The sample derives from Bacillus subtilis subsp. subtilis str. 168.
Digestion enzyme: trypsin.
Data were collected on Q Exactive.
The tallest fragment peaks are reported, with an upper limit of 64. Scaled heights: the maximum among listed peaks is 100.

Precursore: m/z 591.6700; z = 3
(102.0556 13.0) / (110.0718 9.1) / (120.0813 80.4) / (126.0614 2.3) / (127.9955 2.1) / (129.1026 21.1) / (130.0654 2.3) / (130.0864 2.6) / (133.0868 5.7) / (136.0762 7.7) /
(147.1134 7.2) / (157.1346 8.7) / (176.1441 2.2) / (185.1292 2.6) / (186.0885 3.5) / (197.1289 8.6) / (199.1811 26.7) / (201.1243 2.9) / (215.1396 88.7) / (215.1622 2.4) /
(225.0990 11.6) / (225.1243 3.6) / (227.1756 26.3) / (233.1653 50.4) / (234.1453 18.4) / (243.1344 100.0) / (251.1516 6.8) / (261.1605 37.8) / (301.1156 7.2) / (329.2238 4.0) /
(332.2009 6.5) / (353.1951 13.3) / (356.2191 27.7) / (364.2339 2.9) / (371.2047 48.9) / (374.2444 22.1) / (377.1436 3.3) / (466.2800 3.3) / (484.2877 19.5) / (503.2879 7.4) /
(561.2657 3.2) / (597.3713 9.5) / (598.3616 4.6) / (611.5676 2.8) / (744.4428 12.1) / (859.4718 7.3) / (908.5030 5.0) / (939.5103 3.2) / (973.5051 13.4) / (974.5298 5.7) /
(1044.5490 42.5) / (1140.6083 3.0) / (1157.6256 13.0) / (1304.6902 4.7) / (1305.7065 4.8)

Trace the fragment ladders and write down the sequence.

The precursor m/z of 591.6700 at charge 3+ translates to a neutral mass of 1771.988 Da.

In the y series, reading runs from the C-terminus and begins at water plus a proton (19.018):
y1 147.1134: +128.0956 = K
y2 234.1453: +87.0319 = S
y3 371.2047: +137.0594 = H
y4 484.2877: +113.0830 = L/I
y5 597.3713: +113.0836 = L/I
y6 744.4428: +147.0715 = F
y7 859.4718: +115.0290 = D
y8 973.5051: +114.0333 = N
y9 1044.5490: +71.0439 = A
y10 1157.6256: +113.0766 = L/I
y11 1304.6902: +147.0646 = F
Going from the last y ion to the whole peptide (MH+): 468.31 = an open gap

From a start of one proton (1.007), the b ions read from the N-terminal end:
b2 243.1344: +242.1271 = maybe E + L/I, or K + N; order not shown
b3 356.2191: +113.0847 = L/I

b 356.2191 plus y 1304.6902 differs from the neutral mass plus two protons by 113.09 = L/I

From these steps alone: <gap 242.1271>LLFLANDFLLHSK. Each L may be isoleucine.

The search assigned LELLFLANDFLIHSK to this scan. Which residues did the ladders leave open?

Gap 242.1271 -> LE (242.127)
Peptide mass: 1771.987 Da (calculated).

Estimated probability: 0.99
Identified fragments:
mz,ion
147.1134,y1 +K
234.1453,y2 +S
371.2047,y3 +H
484.2877,y4 +I
597.3713,y5 +L
744.4428,y6 +F
859.4718,y7 +D
973.5051,y8 +N
1044.5490,y9 +A
1157.6256,y10 +L
1304.6902,y11 +F
243.1344,b2 +LE
356.2191,b3 +L
129.1026,y1-H2O
130.0864,y1-NH3
353.1951,y3-H2O
466.2800,y4-H2O
1140.6083,y10-NH3
225.1243,b2-H2O
598.3616,b5-H2O
215.1396,a2
157.1346,internal LA-CO
185.1292,internal LA
186.0885,internal AN
199.1811,internal LL-CO
225.0990,internal HS
227.1756,internal LL
233.1653,internal LF-CO
251.1516,internal IH
261.1605,internal LF
301.1156,internal AND
364.2339,internal LIH
374.2444,internal LLF
377.1436,internal NDF
503.2879,internal ELLF
102.0556,Imm-E
110.0718,Imm-H
120.0813,Imm-F